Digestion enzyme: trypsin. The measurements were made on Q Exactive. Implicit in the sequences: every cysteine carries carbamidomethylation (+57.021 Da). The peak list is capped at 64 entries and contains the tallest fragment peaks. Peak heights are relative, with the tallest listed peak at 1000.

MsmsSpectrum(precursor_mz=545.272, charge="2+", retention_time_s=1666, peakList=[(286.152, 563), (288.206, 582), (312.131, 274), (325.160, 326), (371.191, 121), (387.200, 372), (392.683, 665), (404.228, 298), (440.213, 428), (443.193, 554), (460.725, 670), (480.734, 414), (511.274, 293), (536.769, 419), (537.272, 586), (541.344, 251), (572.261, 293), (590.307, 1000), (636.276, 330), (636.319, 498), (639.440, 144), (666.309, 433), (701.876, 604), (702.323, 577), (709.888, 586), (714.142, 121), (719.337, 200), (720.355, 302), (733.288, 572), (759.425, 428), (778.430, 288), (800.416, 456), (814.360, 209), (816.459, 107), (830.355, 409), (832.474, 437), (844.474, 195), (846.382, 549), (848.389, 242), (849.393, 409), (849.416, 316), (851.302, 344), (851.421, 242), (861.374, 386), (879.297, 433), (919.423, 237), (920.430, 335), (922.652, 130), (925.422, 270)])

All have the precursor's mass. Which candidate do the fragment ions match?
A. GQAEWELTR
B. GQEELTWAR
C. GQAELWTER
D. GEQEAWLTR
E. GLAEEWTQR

E. Counting the matched b and y ions gives 1 for A, 0 for B, 0 for C, 1 for D and 6 for E.

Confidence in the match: 99%
Assigned peaks:
404.228	y(3)
590.307	y(4)
719.337	y(5)
848.389	y(6)
919.423	y(7)
371.191	b(4)
286.152	y(2)-NH3
387.200	y(3)-NH3
702.323	y(5)-NH3